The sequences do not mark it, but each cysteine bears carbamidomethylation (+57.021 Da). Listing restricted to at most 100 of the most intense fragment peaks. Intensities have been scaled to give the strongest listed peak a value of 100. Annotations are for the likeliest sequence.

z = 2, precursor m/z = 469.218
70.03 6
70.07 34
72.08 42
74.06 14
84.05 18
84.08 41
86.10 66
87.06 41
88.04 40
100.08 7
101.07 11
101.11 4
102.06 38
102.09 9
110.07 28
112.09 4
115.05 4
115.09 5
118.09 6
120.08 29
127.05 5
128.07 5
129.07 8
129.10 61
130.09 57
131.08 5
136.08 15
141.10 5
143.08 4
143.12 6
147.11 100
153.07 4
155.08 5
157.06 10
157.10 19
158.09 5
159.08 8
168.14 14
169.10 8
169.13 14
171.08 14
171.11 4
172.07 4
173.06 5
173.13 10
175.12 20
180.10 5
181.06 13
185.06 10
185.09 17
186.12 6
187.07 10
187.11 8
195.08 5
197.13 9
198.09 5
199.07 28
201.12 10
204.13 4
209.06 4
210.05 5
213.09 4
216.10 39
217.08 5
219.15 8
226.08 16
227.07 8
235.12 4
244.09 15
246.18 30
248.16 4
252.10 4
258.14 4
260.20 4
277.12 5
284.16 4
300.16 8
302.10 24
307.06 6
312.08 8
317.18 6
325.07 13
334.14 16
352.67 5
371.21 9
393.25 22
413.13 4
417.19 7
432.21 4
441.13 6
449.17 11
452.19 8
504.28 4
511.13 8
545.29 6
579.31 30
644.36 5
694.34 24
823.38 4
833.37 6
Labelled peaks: 147.11 [y1], 246.18 [y2], 393.25 [y3], 579.31 [y5], 694.34 [y6], 823.38 [y7], 244.09 [b2], 129.10 [y1-H2O], 130.09 [y1-NH3], 504.28 [y4-H2O], 226.08 [b2-H2O], 227.07 [b2-NH3], 87.06 [a1], 216.10 [a2], 302.10 [int EDG], 334.14 [int GEF], 449.17 [int DGEF], 72.08 [V immonium], 84.05 [E-H2O immonium], 84.08 [K-NH3 immonium], 88.04 [D immonium], 101.11 [K immonium], 102.06 [E immonium], 120.08 [F immonium]
Peptide: NEDGEFVK (confident, 99%)
Modified residues: none; Molecular formula: C40H60N10O16; Share of listed intensity explained: 51%; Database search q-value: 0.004; Source protein: Mesocentin (dig-1, Q09165); Stretches of unproven order: G4-E5

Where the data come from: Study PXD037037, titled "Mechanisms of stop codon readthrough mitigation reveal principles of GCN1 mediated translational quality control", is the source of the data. Species in the dataset: Caenorhabditis elegans and Homo sapiens. Digestion was done with trypsin. These are HCD spectra acquired on Q Exactive HF.